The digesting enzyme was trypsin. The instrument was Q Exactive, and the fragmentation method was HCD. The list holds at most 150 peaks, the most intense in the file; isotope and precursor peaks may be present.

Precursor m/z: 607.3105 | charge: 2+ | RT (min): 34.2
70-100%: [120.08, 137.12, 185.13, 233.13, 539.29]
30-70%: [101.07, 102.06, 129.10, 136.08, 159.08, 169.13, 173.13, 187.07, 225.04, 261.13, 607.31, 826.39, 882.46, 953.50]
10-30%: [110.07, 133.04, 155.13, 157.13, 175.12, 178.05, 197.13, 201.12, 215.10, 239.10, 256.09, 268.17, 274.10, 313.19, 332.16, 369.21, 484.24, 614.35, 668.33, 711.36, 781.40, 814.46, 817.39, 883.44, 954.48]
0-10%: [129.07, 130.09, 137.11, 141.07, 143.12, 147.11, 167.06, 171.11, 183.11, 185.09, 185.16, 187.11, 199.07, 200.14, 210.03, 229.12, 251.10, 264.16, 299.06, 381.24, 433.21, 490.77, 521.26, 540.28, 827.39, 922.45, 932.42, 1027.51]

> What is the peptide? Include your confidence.
M[Oxidation]LATLEPEQR[Label:13C(6)15N(4)], 99%

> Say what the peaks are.
y1 185.13, y2 313.19, y4 539.29, y5 668.33, y6 781.40, y7 882.46, y8 953.50, b2 261.13, b3 332.16, b4 433.21, b2-CH4SO 197.13, b3-CH4SO 268.17, b4-CH4SO 369.21, b8-H2O 883.44, a2 233.13, prec++ 607.31, imm. Q 101.07, imm. E 102.06

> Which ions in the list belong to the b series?
b2, b3 and b4.

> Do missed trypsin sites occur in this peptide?
None present.